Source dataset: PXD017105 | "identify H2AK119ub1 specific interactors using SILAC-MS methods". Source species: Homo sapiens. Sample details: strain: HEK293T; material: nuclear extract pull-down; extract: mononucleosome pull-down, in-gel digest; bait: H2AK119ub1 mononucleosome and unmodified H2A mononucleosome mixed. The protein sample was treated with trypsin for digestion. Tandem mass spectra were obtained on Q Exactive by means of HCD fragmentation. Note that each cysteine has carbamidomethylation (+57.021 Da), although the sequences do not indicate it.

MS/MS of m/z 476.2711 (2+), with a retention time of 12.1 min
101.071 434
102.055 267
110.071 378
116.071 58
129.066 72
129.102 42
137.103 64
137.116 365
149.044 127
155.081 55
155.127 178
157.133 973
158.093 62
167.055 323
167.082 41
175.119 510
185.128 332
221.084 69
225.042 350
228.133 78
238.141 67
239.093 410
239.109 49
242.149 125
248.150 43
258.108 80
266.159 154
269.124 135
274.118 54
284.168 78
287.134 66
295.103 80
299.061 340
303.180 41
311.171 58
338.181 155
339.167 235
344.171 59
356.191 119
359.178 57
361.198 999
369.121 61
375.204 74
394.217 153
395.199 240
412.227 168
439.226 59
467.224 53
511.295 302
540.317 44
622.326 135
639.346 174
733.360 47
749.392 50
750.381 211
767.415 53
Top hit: ALQQVQEK[Label:13C(6)15N(2)] [0.99]
Modified residues: a heavy SILAC label on K8
Monoisotopic mass: 950.5276 Da
Precursor error: +0.0 ppm
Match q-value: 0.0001
Organism: Homo sapiens
Order not fixed by the main ion series: A1-L2
What each peak is: {"155.127": "y1", "284.168": "y2", "412.227": "y3", "511.295": "y4", "639.346": "y5", "767.415": "y6", "185.128": "b2", "540.317": "b5", "137.116": "y1-H2O", "266.159": "y2-H2O", "394.217": "y3-H2O", "395.199": "y3-NH3", "622.326": "y5-NH3", "311.171": "y5-H2O^2+", "749.392": "y6-H2O", "750.381": "y6-NH3", "375.204": "y6-H2O^2+", "157.133": "a2", "356.191": "int QQV", "101.071": "imm. Q", "102.055": "imm. E"}